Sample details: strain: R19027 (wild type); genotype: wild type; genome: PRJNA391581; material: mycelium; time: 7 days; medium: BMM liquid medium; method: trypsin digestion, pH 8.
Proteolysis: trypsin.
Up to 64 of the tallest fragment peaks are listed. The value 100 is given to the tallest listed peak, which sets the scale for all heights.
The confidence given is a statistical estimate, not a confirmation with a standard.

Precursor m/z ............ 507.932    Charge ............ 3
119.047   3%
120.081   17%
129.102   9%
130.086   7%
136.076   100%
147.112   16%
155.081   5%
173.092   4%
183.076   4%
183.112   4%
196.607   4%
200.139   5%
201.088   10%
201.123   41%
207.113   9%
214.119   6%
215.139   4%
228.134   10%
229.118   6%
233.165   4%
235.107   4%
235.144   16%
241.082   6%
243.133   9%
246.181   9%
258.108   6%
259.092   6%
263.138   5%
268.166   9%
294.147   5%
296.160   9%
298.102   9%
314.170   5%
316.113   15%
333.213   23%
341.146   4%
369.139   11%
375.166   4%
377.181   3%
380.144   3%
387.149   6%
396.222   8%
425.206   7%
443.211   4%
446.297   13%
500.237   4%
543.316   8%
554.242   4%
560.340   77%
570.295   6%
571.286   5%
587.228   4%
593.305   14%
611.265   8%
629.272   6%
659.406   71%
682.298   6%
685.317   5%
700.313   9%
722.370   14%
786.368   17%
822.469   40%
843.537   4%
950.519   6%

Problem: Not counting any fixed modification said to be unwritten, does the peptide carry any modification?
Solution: Negative.

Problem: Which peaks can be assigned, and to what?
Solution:
y1 +K 147.11
y2 +V 246.18
y3 +S 333.21
y4 +L 446.30
y5 +N 560.34
y6 +V 659.41
y7 +Y 822.47
y9 +GA 950.52
b2 +EA 201.09
b3 +I 314.17
b4 +E 443.21
b6 +EG 629.27
b7 +A 700.31
y1-H2O 129.10
y1-NH3 130.09
y4-NH3 2+ 215.14
y5-NH3 543.32
b2-H2O 183.08
b3-H2O 296.16
b4-H2O 425.21
b5-H2O 554.24
b6-H2O 611.27
b7-H2O 682.30
a2 173.09
internal-LS-H2O 183.11
internal-NL-CO 200.14
internal-LS 201.12
internal-AY-CO 207.11
internal-VN 214.12
internal-NL 228.13
internal-AY 235.11
internal-YV-CO 235.14
internal-EE-H2O 241.08
internal-IE 243.13
internal-EGA 258.11
internal-EE 259.09
internal-YV 263.14
internal-EEG-H2O 298.10
internal-EEG 316.11
internal-YVN 377.18
internal-EEGA 387.15
imm. Y 136.08

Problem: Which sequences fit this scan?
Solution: EAIEEGAYVNLSVK, 99%

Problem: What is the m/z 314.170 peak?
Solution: m/z 314.170: b3, the first 3 residues (EAI), charge 1+.

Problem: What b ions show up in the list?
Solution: b2, b3, b4, b6 and b7.